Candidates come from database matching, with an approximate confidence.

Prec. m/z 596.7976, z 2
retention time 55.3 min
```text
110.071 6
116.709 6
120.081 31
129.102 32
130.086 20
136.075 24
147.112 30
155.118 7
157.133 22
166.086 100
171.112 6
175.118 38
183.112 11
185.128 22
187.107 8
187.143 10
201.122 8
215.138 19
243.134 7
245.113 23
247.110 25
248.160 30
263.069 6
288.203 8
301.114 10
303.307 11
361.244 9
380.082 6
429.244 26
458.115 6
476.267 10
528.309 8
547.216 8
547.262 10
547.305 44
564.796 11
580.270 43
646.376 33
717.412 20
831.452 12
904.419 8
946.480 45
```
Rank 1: VM[+15.9949]DNAVADLTK
Estimated confidence: secure, 99%
Not ruled out: none close
PTMs: oxidation on M2
Theoretical neutral mass: 1191.5805 Da
Error: +0.1 ppm
Matched intensity: 44%
Order not shown by the fragments: none
What each peak is:
| m/z | ion |
|---|---|
| 129.102 | y1-H2O |
| 130.086 | y1-NH3 |
| 147.112 | y1 |
| 183.112 | b2-CH4SO |
| 247.110 | b2 |
| 248.160 | y2 |
| 301.114 | int(DNA) |
| 361.244 | y3 |
| 476.267 | y4 |
| 547.216 | b5 |
| 547.262 | y10++ |
| 547.305 | y5 |
| 564.796 | precursor-CH4SO++ |
| 646.376 | y6 |
| 717.412 | y7 |
| 831.452 | y8 |
| 946.480 | y9 |

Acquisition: The digestion used trypsin. Instrument = Q Exactive HF.